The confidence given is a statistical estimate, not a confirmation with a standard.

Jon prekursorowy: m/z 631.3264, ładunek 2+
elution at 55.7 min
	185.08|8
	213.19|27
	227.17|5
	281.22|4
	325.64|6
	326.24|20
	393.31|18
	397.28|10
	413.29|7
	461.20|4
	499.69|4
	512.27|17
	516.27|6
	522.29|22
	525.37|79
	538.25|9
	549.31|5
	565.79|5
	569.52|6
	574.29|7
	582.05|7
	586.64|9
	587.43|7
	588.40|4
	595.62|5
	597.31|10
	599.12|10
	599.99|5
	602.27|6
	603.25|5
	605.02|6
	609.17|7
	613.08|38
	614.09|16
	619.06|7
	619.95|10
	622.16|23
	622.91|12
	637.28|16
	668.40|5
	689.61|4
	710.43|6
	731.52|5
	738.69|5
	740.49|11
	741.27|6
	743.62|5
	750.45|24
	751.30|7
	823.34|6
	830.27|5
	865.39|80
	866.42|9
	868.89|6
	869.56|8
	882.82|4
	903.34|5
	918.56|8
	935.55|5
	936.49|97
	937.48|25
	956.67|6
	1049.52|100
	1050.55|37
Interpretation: VIIADLDESMR - very high, 99%
PTMs: none
Chemical formula: C53H92N14O19S
Monoisotopic mass: 1260.6384 Da
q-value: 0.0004
Source protein: Chromosome partition protein Smc (smc, A0A1M5TAB2)
Residues: 1021-1031
Taxon: Butyrivibrio fibrisolvens
Observed mass: 1260.638 Da
Marked peaks:
a2 185.08
b2 213.19
b3 326.24
y3 393.31
b4 397.28
b5 512.27
y4 522.29
y9++ 525.37
precursor-H2O++ 622.16
y5 637.28
b7 740.49
y6 750.45
y6 isotope 751.30
y7 865.39
y7 isotope 866.42
b8 869.56
y8 936.49
y8 isotope 937.48
b9 956.67
y9 1049.52
y9 isotope 1050.55

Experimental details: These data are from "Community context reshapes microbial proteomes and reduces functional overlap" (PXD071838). Peptides were generated by digestion with trypsin. Fragmentation was carried out by CID. Low-resolution MS/MS; allow 0.5 m/z on fragment masses.